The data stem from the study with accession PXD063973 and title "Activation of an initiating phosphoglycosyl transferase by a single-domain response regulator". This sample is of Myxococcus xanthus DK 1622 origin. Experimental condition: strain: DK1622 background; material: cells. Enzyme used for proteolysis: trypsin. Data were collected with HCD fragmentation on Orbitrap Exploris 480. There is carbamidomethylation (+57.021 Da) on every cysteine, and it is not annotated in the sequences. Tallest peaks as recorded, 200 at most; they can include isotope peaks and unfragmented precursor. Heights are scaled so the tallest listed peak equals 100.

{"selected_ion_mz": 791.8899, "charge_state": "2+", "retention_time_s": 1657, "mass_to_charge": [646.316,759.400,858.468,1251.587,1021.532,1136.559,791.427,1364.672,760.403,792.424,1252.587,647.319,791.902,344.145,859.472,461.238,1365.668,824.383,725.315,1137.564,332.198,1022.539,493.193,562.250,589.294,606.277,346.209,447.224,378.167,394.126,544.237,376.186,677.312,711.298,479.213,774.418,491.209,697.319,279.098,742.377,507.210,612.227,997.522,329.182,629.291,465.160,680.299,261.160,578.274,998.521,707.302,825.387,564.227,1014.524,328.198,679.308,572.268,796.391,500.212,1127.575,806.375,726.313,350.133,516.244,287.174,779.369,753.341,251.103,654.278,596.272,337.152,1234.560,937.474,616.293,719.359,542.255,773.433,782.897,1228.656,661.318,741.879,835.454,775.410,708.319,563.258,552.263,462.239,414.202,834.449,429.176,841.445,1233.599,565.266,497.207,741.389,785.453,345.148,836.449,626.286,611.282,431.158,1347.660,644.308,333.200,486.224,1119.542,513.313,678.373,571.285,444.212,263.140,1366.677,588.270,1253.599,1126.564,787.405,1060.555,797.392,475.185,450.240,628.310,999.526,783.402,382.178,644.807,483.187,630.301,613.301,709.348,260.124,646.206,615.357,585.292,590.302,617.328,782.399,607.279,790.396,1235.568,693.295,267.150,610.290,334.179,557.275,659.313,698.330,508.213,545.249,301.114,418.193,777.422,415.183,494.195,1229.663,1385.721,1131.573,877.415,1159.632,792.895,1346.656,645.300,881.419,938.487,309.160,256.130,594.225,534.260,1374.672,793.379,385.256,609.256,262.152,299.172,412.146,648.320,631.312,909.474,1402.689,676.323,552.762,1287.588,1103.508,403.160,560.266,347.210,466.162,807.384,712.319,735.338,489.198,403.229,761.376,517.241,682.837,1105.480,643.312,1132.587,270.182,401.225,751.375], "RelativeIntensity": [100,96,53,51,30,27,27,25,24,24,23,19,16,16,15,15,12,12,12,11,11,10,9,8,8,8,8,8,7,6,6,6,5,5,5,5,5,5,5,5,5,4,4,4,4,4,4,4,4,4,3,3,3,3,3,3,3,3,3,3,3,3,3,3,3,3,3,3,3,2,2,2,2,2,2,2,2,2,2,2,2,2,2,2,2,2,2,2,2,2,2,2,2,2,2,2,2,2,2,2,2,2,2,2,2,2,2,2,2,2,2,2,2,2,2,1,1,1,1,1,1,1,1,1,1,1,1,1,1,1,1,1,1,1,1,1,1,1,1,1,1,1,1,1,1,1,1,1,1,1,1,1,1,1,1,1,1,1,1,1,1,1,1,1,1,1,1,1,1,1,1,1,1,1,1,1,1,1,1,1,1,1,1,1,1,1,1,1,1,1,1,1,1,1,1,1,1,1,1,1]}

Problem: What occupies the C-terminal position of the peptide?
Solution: It is lysine (K).

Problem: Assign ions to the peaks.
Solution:
- y3, 346.209
- y4, 461.238
- y5, 589.294
- y6, 646.316
- y7, 759.400
- y8, 858.468
- y9, 1021.532
- y10, 1136.559
- y11, 1251.587
- y12, 1364.672
- y12^2+, 682.837
- b3, 332.198
- b4, 447.224
- b5, 562.250
- b6, 725.315
- b7, 824.383
- b8, 937.474
- y3-H2O, 328.198
- y3-NH3, 329.182
- y4-NH3, 444.212
- y5-H2O, 571.285
- y5-NH3, 572.268
- y6-H2O, 628.310
- y6-NH3, 629.291
- y7-H2O, 741.389
- y7-NH3, 742.377
- y8-NH3, 841.445
- y10-NH3, 1119.542
- y10-NH3^2+, 560.266
- y11-NH3, 1234.560
- y12-H2O, 1346.656
- b5-H2O, 544.237
- b6-H2O, 707.302
- b7-H2O, 806.375
- a5, 534.260
- a6, 697.319
- a7, 796.391
- a8, 909.474
- internal-DY-CO, 251.103
- internal-FL, 261.160
- internal-YV, 263.140
- internal-VIG, 270.182
- internal-DY, 279.098
- internal-IGQ, 299.172
- internal-GQD, 301.114
- internal-LDD, 344.145
- internal-FLD, 376.186
- internal-DYV, 378.167
- internal-DDY, 394.126
- internal-IGQD, 414.202
- internal-GQDQ, 429.176
- internal-DDYV, 493.193
- internal-LDDY, 507.210
- b3 M+1, 333.200
- internal-LDD M+1, 345.148
- y3 M+1, 347.210
- y4 M+1, 462.239
- internal-DDYV M+1, 494.195
- internal-LDDY M+1, 508.213
- b5 M+1, 563.258
- y5 M+1, 590.302
- y6 M+1, 647.319
- y6 M+2, 648.320
- b6 M+1, 726.313
- y7 M+1, 760.403
- a7 M+1, 797.392
- b7-H2O M+1, 807.384
- b7 M+1, 825.387
- y8 M+1, 859.472
- y9 M+1, 1022.539
- y10 M+1, 1137.564
- y11-NH3 M+1, 1235.568
- y11 M+1, 1252.587
- y11 M+2, 1253.599
- y12-H2O M+1, 1347.660
- y12 M+1, 1365.668
- y12 M+2, 1366.677

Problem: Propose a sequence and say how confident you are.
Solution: AFLDDYVIGQDQAK
Assignment confidence: confident
Competing matches: none close
Another precursor seems to contribute: TKGTGVISAEDAIEYGYTGPALR, 3+, precursor 790.40. Ions: b3 287.174, y5 513.313, y7 777.422, y8 834.449